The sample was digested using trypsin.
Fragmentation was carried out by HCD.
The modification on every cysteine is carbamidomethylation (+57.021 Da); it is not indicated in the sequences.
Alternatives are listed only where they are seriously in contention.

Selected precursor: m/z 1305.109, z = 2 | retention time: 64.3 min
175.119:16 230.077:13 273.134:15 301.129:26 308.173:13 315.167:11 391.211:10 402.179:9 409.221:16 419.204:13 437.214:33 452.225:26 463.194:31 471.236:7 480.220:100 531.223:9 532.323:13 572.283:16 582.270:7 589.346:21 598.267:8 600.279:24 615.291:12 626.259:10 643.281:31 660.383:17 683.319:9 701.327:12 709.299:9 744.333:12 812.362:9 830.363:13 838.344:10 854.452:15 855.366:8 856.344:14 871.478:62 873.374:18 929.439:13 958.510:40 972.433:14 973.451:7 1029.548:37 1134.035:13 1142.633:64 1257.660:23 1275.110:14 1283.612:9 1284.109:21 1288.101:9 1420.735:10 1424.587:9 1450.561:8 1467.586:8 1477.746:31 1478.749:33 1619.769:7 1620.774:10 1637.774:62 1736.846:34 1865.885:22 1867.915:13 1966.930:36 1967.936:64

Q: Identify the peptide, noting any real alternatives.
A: (carb)-EGLHYTEVCGYDIASPNAGPLFR
Probability correct: 99%

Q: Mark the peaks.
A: y1 175.119, y4 532.323, y5 589.346, y6 660.383, y8 871.478, y9 958.510, y10 1029.548, y11 1142.633, y12 1257.660, y14 1477.746, y15 1637.774, y16 1736.846, y17 1865.885, y18 1966.930, y20²⁺ 1134.035, b2 230.077, b4 480.220, b5 643.281, b6 744.333, b7 873.374, b8 972.433, b12 1467.586, y8-NH3 854.452, y15-H2O 1619.769, b7-H2O 855.366, a3 315.167, a4 452.225, a5 615.291, internal HY-CO 273.134, internal HY 301.129, internal GLH 308.173, internal HYT 402.179, internal PNAGP 437.214, internal GLHY 471.236, internal HYTE 531.223, y14 isotope 1478.749, y15-H2O isotope 1620.774, y18 isotope 1967.936

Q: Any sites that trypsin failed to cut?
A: No, none.

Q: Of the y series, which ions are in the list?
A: y1, y4, y5, y6, y8, y9, y10, y11, y12, y14, y15, y16, y17, y18 and y20.